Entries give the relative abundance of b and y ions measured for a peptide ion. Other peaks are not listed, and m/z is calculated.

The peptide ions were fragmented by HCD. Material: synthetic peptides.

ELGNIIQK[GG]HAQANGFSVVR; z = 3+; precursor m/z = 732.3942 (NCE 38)
-----
175.119:44 y1
243.134:16 b2
274.187:9 y2
300.155:11 b3
460.288:16 y4
593.310:7 y11++
664.378:29 y6
714.379:22 y12++
778.421:33 y7
834.950:25 y14++
849.458:51 y8
977.516:69 y9
1048.553:100 y10
1185.612:67 y11
1427.750:16 y12
1555.809:9 y13
-----

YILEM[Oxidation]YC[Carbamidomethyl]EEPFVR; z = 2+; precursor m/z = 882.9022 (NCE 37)
-----
175.119:35 y1
274.187:8 y2
277.155:64 b2
390.239:7 b3
421.256:4 y3
518.309:100 y4
647.351:27 y5
776.394:20 y6
936.424:32 y7
1099.488:34 y8
1246.523:3 y9
1375.566:2 y10
1488.650:1 y11
-----

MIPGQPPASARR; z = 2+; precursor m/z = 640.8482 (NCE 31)
-----
175.119:6 y1
245.132:3 b2
377.720:12 y7++
470.260:1 y9++
518.786:100 y10++
527.265:2 b5
575.328:3 y11++
657.379:2 y6
754.432:16 y7
939.512:2 y9
1036.565:9 y10
1106.578:2 b11
-----

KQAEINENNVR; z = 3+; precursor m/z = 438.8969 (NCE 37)
-----
175.119:100 y1
229.124:2 b4++
257.161:27 b2
274.187:38 y2
328.198:25 b3
388.230:64 y3
407.209:3 b7++
457.241:63 b4
502.273:92 y4
570.325:29 b5
631.316:49 y5
684.367:11 b6
745.359:23 y6
813.410:2 b7
858.443:1 y7
-----

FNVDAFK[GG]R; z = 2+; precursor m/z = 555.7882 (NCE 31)
-----
175.119:10 y1
262.119:84 b2
361.187:5 b3
375.698:1 y5++
417.257:9 y2
425.233:3 y6++
476.214:3 b4
482.254:2 y7++
564.325:23 y3
635.362:49 y4
750.389:100 y5
849.458:75 y6
963.501:19 y7
-----

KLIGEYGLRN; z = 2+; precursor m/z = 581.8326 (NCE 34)
-----
133.061:5 y1
242.186:18 b2
289.162:4 y2
355.270:17 b3
402.246:1 y3
412.292:2 b4
459.267:10 y4
515.806:4 b9++
541.334:4 b5
622.331:26 y5
751.373:10 y6
808.395:86 y7
921.479:100 y8
1034.563:44 y9
-----

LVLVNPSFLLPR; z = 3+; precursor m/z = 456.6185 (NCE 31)
-----
175.119:10 y1
213.160:100 b2
272.172:20 y2
326.244:4 b3
385.256:19 y3
415.250:7 y7++
472.272:5 y8++
498.340:26 y4
645.408:32 y5
732.440:16 y6
829.493:66 y7
943.536:32 y8
1042.604:6 y9
-----

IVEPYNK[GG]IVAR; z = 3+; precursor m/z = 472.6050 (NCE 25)
-----
175.119:7 y1
213.160:35 b2
246.156:18 y2
342.202:8 b3
345.224:36 y3
350.727:4 y5++
407.748:4 y6++
458.309:26 y4
479.753:1 b7++
489.280:7 y7++
536.295:11 b8++
537.806:100 y8++
602.318:22 b5
651.862:21 y10++
700.446:7 y5
814.489:8 y6
958.499:3 b7
977.553:5 y7
1074.605:10 y8
-----

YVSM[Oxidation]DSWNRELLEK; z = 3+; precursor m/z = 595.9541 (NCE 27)
-----
147.113:5 y1
263.139:12 b2
276.155:3 y2
389.239:2 y3
587.814:5 y9++
645.328:5 y10++
718.846:4 y11++
762.362:100 y12++
811.896:13 y13++
-----

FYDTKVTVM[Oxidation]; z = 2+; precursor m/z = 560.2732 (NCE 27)
-----
166.053:100 y1
311.139:22 b2
694.380:22 y6
809.407:100 y7
954.493:11 b8
972.471:22 y8
-----

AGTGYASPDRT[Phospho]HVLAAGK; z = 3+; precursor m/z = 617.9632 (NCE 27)
-----
129.066:11 b2
147.113:9 y1
204.134:9 y2
230.114:15 b3
275.171:13 y3
287.135:8 b4
346.208:13 y4
450.198:11 b5
459.293:15 y5
516.771:7 y9++
622.811:41 y11++
666.327:52 y12++
695.420:8 y7
701.846:94 y13++
783.377:49 y14++
811.888:100 y15++
853.388:8 b17++
862.412:21 y16++
890.923:10 y17++
-----

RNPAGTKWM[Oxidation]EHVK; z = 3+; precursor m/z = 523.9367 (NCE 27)
-----
147.113:70 y1
246.181:39 y2
363.206:25 b7++
383.240:19 y3
423.202:35 y6++
456.246:43 b8++
512.283:71 y4
529.764:17 b9++
659.318:84 y5
662.814:68 b11++
707.351:18 y12++
712.349:96 b12++
725.405:47 b7
845.397:100 y6
-----

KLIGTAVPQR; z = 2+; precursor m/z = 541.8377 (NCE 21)
-----
728.405:50 y7
841.489:100 y8
954.573:50 y9
-----